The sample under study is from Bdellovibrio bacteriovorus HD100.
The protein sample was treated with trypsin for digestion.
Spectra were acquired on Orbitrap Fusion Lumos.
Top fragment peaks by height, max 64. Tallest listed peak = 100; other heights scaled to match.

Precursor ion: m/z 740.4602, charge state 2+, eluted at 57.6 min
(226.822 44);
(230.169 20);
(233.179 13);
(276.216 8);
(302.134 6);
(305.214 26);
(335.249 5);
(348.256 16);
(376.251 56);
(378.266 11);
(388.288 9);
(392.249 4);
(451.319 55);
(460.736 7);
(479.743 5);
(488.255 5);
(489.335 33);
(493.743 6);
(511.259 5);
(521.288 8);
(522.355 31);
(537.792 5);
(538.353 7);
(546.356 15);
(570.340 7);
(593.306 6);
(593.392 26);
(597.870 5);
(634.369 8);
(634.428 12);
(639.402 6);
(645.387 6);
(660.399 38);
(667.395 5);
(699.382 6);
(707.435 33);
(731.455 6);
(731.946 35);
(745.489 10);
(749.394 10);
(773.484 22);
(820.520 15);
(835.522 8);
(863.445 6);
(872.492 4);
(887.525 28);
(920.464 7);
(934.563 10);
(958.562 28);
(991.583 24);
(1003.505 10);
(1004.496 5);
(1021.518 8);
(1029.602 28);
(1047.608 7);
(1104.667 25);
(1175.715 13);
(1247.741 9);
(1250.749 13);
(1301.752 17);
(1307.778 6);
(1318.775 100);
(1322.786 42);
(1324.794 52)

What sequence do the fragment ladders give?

A precursor at m/z 740.4602 with charge 2+ means a neutral mass of 1478.906 Da.

With water plus a proton (19.018) as the starting point, the y ladder from the C-terminus reads:
y1 451.319: +432.301 = K(+304.21)
y2 522.355: +71.036 = A
y3 593.392: +71.037 = A
y4 707.435: +114.043 = N
y5 820.520: +113.085 = L/I
y6 934.563: +114.043 = N
y7 991.583: +57.020 = G
y8 1104.667: +113.084 = L/I
Remaining mass between the last y ion and MH+: 375.25 = A with the terminal +304.21

b ions in order from the N-terminus, measured from a proton (1.007):
b1 376.251: +375.244 = A with the terminal +304.21
b2 489.335: +113.084 = L/I
b3 546.356: +57.021 = G
b4 660.399: +114.043 = N
b5 773.484: +113.085 = L/I
b6 887.525: +114.041 = N
b7 958.562: +71.037 = A
b8 1029.602: +71.040 = A
What is left from the last b ion to MH+ less water: 432.30 = K(+304.21)

The peptide assignment is [+304.2071]-ALGNLNAAK[+304.2071], for which the calculated mass is 1478.907 Da. The steps do not tell L from I, so the letters chosen there are not shown by the ladders.

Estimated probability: 99%
Marked peaks:
451.319	y1
522.355	y2
593.392	y3
707.435	y4
820.520	y5
934.563	y6
991.583	y7
1104.667	y8
376.251	b1
489.335	b2
546.356	b3
660.399	b4
773.484	b5
887.525	b6
958.562	b7
1029.602	b8
348.256	a1
745.489	a5
731.455	p-H2O++
731.946	p-NH3++
305.214	intact tag